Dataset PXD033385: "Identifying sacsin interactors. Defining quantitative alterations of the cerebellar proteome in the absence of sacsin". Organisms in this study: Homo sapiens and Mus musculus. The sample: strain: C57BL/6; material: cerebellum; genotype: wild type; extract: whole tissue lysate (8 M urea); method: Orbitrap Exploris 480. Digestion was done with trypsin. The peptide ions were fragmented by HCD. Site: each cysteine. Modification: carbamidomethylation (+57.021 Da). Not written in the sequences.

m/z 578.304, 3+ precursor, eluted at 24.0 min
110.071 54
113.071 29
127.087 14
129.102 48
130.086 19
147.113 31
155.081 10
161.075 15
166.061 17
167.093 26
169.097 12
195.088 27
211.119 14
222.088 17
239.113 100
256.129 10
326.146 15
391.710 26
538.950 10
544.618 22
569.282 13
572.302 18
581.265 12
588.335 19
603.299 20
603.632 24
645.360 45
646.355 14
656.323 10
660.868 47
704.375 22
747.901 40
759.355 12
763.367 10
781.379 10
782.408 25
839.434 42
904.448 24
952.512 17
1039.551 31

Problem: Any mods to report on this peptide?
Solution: No reportable modification.

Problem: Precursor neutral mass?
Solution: 1731.890 Da = 3 × (m/z − 1.00728).

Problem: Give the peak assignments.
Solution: 147.11 (y(1) +K), 588.34 (y(6)), 645.36 (y(7) +G), 782.41 (y(8) +H), 391.71 (y(8)^2), 839.43 (y(9) +G), 952.51 (y(10) +L), 1039.55 (y(11) +S), 660.87 (y(14)^2 +PAL), 704.38 (y(15)^2 +S), 747.90 (y(16)^2 +S), 544.62 (y(17)^3 +H), 239.11 (b(2) +TH), 326.15 (b(3) +S), 581.27 (b(6) +SPA), 781.38 (b(8) +LS), 129.10 (y(1)-H2O), 130.09 (y(1)-NH3), 763.37 (b(8)-H2O), 211.12 (a(2)), 572.30 (precursor-H2O^3), 127.09 (int GP-CO), 155.08 (int GP), 167.09 (int GH-CO), 169.10 (int PA), 195.09 (int GH), 256.13 (int SPA), 110.07 (Imm-H)

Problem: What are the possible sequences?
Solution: THSSPALSLGHGPVTGSK (confidence 99%)